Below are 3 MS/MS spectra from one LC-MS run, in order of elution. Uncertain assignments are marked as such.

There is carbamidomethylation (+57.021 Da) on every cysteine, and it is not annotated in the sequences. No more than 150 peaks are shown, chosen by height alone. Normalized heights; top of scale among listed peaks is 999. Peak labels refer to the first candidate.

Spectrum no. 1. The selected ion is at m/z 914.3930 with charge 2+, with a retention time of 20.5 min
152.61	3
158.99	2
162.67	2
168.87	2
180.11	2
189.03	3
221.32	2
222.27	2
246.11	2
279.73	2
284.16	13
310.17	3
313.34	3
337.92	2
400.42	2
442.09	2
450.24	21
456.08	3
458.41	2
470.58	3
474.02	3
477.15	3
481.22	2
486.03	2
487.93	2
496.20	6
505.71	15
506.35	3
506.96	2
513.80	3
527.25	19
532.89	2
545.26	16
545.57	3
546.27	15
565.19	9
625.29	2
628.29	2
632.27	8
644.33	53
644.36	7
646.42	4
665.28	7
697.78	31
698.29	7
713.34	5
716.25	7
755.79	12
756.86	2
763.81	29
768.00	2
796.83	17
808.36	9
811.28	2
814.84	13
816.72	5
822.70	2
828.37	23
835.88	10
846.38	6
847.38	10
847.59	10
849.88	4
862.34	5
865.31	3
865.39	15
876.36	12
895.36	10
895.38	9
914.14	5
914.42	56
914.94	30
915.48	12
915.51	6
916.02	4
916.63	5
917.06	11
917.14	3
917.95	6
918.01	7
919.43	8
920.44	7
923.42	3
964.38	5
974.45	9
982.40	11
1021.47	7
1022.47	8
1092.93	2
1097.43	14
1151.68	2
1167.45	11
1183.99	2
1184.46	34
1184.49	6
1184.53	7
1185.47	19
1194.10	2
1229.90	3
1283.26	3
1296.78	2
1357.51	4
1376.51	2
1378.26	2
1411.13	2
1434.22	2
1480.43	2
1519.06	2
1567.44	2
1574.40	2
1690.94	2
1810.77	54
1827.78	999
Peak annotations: b(3)-H2O = 284.16 | y(4)-H3PO4 = 450.24 | b(5)-H2O = 527.25 | b(5) = 545.26 | b(6) = 644.33 | y(12)-NH3++ = 697.78 | b(7)-H2O = 713.34 | y(13)++ = 763.81 | b(8)-H2O = 828.37 | b(8) = 846.38 | p-H3PO4++ = 865.39 | y(7) = 895.36 | y(8)-H2O = 964.38 | y(8) = 982.40 | y(9) = 1097.43 | y(10)-NH3 = 1167.45 | y(10) = 1184.46 | p = 1827.78
Peptide call: SITDQVSDSSPYHS[+79.9663]PK (prob. 0.55); or SITDQVSDSSPY[+79.9663]HSPK (prob. 0.25); or SITDQVSDSS[+79.9663]PYHSPK (prob. 0.10)
These differ only in where the modification sits.

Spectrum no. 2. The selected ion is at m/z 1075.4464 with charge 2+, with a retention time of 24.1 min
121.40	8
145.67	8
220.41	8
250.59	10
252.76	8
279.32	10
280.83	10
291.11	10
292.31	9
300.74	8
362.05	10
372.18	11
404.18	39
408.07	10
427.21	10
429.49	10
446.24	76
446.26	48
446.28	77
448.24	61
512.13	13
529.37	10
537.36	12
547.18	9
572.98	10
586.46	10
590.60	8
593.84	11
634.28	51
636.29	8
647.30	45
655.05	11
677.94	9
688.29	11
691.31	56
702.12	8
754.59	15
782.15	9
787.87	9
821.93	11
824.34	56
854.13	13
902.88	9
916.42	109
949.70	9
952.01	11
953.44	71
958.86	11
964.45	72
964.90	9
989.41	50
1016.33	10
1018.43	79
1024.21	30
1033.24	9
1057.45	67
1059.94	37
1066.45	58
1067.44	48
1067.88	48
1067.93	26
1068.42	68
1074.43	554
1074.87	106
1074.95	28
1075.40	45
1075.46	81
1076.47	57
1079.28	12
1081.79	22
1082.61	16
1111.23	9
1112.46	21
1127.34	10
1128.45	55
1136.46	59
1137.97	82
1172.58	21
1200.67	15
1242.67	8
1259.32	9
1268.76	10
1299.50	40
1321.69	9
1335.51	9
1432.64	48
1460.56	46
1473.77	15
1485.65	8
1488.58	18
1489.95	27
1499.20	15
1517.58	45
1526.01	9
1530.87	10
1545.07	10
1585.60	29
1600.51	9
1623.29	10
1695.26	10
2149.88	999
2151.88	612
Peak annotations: y(4) = 446.24 | b(7)-H2O = 634.28 | y(7) = 691.31 | y(9) = 916.42 | y(19)++ = 989.41 | p-H2O++ = 1066.45 | b(12)-H3PO4 = 1136.46 | y(12) = 1299.50 | p = 2149.88
Peptide call: TAFGTSSAQTDS[+79.9663]PQGGMPSSR (prob. 0.80); or TAFGTSSAQT[+79.9663]DSPQGGMPSSR (prob. 0.10)
These differ only in where the modification sits.

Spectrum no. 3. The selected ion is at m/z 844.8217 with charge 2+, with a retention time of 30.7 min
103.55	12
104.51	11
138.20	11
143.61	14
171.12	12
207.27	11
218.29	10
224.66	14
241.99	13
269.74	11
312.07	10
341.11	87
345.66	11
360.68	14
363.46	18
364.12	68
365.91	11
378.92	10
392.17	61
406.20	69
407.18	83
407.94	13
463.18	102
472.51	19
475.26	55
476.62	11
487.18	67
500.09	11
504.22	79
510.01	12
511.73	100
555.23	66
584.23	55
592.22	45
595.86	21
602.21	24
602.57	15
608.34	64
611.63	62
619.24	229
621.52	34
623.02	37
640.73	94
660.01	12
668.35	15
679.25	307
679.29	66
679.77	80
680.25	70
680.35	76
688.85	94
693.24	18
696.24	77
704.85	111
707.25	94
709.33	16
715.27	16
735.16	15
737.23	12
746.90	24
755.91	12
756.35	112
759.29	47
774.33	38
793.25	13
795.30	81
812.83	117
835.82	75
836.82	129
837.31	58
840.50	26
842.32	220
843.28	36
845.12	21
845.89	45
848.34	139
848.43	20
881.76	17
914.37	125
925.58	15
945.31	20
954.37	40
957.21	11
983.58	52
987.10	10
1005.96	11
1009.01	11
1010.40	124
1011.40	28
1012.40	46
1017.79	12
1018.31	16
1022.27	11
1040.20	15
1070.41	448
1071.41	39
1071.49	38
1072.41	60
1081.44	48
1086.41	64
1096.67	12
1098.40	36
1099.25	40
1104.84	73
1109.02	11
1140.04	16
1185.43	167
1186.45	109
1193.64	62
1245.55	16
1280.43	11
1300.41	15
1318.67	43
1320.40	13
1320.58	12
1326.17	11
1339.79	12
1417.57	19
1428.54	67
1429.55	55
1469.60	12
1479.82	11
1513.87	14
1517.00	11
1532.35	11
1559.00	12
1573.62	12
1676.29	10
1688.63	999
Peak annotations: internal-PMY = 392.17 | y(7)++ = 487.18 | b(4) = 504.22 | y(4) = 592.22 | b(5)-NH3 = 602.21 | b(5) = 619.24 | y(5) = 679.25 | p-CH4SO++ = 812.83 | p-H2O++ = 835.82 | y(6) = 842.32 | b(8) = 1010.40 | b(8) iso1 = 1011.40 | y(8) = 1070.41 | y(8) iso1 = 1071.41 | y(9) = 1185.43 | y(11) = 1428.54 | y(11) iso1 = 1429.55
Peptide call: LM[+15.9949]NEDPMYSMY[+79.9663]AK (prob. 0.99)
Modified residues: oxidation on M2 and phosphorylation on Y11 | Elemental formula: C69H106N15O26PS3 | Error: -2.6 ppm | Share of listed intensity explained: 30%

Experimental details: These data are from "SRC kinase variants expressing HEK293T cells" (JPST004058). Sample from Homo sapiens. Digestion protease: trypsin.